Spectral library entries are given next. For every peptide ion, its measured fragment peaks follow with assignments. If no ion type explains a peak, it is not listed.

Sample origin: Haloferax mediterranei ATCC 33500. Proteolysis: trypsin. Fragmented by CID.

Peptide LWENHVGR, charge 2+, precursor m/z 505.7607
157.108	139	y_1-H2O
159.093	399	immonium W
175.115	295	y_1
300.168	999	b_2
440.705	465	y_7-NH3(2+)
449.221	466	y_7(2+)
497.244	233	prec-NH3(2+)
543.251	362	b_4
582.305	326	y_5
693.333	112	y_6-H2O
711.349	494	y_6
Confidence: 95%

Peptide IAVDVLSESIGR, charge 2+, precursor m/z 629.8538
72.080	612	immonium V
86.096	277	immonium L/I
157.134	223	a_2
167.119	90	b_2-H2O
171.112	102	internal AV
175.116	255	y_1
185.128	502	b_2
217.083	205	internal SE
232.141	418	y_2
286.141	116	internal AVD
314.171	339	internal VDV
385.207	144	internal AVDV
399.223	999	b_4
432.258	150	y_4
498.288	217	b_5
528.784	111	y_10-H2O(2+)
561.298	290	y_5
611.376	201	b_6
620.841	545	prec-H2O(2+)
648.331	492	y_6
761.411	597	y_7
860.477	168	y_8
975.513	486	y_9
1074.582	172	y_10
Confidence: 99%

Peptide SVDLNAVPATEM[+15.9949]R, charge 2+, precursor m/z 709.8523
86.094	101	immonium L/I
169.095	88	b_2-H2O
187.107	76	b_2
229.116	84	internal DL
258.155	62	y_2-CH4SO
302.132	151	b_3
322.157	133	y_2
343.159	82	internal DLN
414.197	142	internal DLNA
511.250	93	b_5-H2O
552.243	83	y_4
582.289	177	b_6-H2O
600.299	200	b_6
616.791	119	y_11(2+)
656.336	359	y_6-CH4SO
681.355	296	b_7-H2O
682.336	62	b_7-NH3
699.361	157	b_7
720.333	999	y_6
819.399	177	y_7
890.437	87	y_8
940.479	81	y_9-CH4SO
1004.480	181	y_9
1232.603	82	y_11
Confidence: 99%

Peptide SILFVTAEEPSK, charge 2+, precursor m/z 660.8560
84.043	50	immonium E-H2O
86.094	270	immonium L/I
120.081	149	immonium F
173.128	730	a_2
201.123	999	b_2
261.158	262	internal LF
302.134	48	internal TAE
313.184	35	y_3-H2O
314.168	41	y_3-NH3
314.206	717	b_3
331.196	182	y_3
360.228	48	internal LFV
433.280	189	a_4
443.265	115	b_4-H2O
460.236	195	y_4
461.274	302	b_4
532.350	62	a_5
542.331	45	b_5-H2O
560.348	112	b_5
560.792	184	y_10(2+)
571.278	49	y_5-H2O
589.278	108	y_5
643.382	30	b_6-H2O
651.850	92	prec-H2O(2+)
761.364	475	y_7
860.439	428	y_8
1007.501	338	y_9
1120.588	185	y_10
Confidence: 99%